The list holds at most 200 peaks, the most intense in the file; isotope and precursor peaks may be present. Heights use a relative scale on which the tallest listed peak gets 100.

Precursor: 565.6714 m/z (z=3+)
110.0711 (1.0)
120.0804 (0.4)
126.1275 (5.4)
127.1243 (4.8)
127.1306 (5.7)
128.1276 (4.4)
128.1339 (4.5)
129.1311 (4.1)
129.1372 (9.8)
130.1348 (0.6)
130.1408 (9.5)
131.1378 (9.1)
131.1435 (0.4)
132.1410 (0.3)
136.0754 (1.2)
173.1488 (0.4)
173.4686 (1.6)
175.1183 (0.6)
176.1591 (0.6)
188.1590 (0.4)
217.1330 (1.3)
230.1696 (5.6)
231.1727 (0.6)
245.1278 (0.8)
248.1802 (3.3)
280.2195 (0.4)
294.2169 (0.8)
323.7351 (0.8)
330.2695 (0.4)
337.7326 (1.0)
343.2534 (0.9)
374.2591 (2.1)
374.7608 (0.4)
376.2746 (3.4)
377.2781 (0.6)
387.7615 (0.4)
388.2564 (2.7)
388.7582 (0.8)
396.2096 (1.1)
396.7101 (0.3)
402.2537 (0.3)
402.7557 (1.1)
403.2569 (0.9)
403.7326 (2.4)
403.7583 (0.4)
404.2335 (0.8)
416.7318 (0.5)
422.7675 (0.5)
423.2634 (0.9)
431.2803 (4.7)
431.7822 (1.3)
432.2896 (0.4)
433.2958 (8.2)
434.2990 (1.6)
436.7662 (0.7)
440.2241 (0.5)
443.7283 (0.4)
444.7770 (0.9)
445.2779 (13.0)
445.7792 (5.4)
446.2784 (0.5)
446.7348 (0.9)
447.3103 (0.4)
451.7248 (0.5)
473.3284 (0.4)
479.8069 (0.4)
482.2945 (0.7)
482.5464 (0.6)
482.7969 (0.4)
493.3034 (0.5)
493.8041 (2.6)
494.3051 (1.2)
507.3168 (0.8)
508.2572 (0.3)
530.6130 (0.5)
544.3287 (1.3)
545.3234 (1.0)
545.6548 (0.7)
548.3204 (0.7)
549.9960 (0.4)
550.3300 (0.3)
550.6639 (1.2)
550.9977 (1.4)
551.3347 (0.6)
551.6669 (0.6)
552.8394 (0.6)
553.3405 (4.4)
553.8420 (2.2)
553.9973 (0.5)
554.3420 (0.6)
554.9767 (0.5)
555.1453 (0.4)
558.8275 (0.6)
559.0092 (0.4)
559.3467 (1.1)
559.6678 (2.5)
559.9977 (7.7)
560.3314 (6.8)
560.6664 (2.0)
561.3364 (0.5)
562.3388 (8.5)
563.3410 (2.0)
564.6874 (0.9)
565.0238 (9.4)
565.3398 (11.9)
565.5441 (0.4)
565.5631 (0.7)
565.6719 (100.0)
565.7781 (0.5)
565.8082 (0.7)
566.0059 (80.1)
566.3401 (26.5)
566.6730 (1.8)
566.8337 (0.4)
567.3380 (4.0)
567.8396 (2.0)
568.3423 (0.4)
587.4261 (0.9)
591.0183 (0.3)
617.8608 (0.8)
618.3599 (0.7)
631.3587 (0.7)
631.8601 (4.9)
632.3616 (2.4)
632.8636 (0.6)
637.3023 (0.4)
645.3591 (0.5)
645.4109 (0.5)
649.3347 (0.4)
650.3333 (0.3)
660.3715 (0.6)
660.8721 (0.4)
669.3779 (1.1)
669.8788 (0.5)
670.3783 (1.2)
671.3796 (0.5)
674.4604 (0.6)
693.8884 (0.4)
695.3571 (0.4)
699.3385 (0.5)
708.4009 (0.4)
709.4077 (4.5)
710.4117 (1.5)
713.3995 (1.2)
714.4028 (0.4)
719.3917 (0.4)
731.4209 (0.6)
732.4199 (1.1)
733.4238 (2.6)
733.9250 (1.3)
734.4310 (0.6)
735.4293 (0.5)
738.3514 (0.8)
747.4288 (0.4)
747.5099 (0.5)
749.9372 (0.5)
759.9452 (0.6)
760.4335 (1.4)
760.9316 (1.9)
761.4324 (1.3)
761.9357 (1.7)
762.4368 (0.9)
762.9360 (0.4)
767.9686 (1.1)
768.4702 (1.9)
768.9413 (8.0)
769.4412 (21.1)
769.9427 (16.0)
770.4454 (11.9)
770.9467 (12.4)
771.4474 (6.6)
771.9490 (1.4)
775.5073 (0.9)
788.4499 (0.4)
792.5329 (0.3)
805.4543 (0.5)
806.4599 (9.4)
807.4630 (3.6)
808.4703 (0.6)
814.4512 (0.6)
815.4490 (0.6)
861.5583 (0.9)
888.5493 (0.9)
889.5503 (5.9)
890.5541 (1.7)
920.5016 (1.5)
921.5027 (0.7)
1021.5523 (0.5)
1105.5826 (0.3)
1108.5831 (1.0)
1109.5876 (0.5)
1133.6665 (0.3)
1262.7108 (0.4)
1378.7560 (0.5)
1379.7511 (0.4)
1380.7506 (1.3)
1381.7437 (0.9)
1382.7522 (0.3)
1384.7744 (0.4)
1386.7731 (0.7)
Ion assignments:
y1+: 376.2746
y2+: 433.2958
y3+: 562.3388
y4+: 709.4077
y5+: 806.4599
y5++: 403.7326
y6+: 920.5016
y7+: 1021.5523
y8+: 1108.5831
b1+: 587.4261
b1++: 294.2169
b2+: 674.4604
b2++: 337.7326
b3+: 775.5073
b3++: 388.2564
b4+: 889.5503
b4++: 445.2779
b5++: 493.8041
b6+: 1133.6665
b7+: 1262.7108
b7++: 631.8601
b8++: 660.3715
y3-H2O+: 544.3287
y5-H2O+: 788.4499
b4-NH3++: 436.7662
b6-NH3++: 558.8275
a3+: 747.5099
a4+: 861.5583
precursor-H2O+++: 559.6678
precursor-NH3+++: 559.9977
precursor+++: 565.6719
internal PF-CO: 217.1330
internal PF: 245.1278
Imm-F: 120.0804
tag ion: 230.1696
reporter ion: 126.1275
reporter ion: 127.1243
reporter ion: 127.1306
reporter ion: 128.1276
reporter ion: 128.1339
reporter ion: 129.1311
reporter ion: 129.1372
reporter ion: 130.1348
reporter ion: 130.1408
reporter ion: 131.1378
reporter ion: 131.1435
reporter ion isotope: 132.1410
tag ion isotope: 231.1727
y1+ isotope: 377.2781
b3++ isotope: 388.7582
y5++ isotope: 404.2335
y2+ isotope: 434.2990
b4++ isotope: 445.7792
b4++ 2nd isotope: 446.2784
b5++ isotope: 494.3051
precursor-NH3+++ isotope: 560.3314
precursor-NH3+++ 2nd isotope: 560.6664
y3+ isotope: 563.3410
precursor+++ isotope: 566.0059
precursor+++ 2nd isotope: 566.3401
precursor+++ 3rd isotope: 566.6730
b7++ isotope: 632.3616
b7++ 2nd isotope: 632.8636
b8++ isotope: 660.8721
y4+ isotope: 710.4117
y5+ isotope: 807.4630
y5+ 2nd isotope: 808.4703
b4+ isotope: 890.5541
y6+ isotope: 921.5027
y8+ isotope: 1109.5876
Leading candidate: (+229.16)-K(+229.16)STNPFEGK(+229.16) - secure
Theoretical neutral mass: 1693.9972 Da
Precursor error: -2.8 ppm
Backbone bonds with an ion: 8 of 8
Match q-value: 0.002
Species: Chaetomium thermophilum
Stretches of unproven order: none

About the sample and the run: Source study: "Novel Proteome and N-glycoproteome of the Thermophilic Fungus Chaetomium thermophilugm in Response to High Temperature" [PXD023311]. This one is from Thermochaetoides thermophila. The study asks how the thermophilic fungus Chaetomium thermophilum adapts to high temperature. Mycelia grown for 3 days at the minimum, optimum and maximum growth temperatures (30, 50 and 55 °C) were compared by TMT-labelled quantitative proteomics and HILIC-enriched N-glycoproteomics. Recorded for this sample: strain: CGMCC 3.17990; material: mycelium; medium: CCM medium; time: 3 days growth; temperature: 30, 50 and 55 °C mixed in one TMT set; fraction: 16. Proteolysis was carried out with trypsin. For these measurements the instrument was Q Exactive Plus and fragmentation was done by HCD.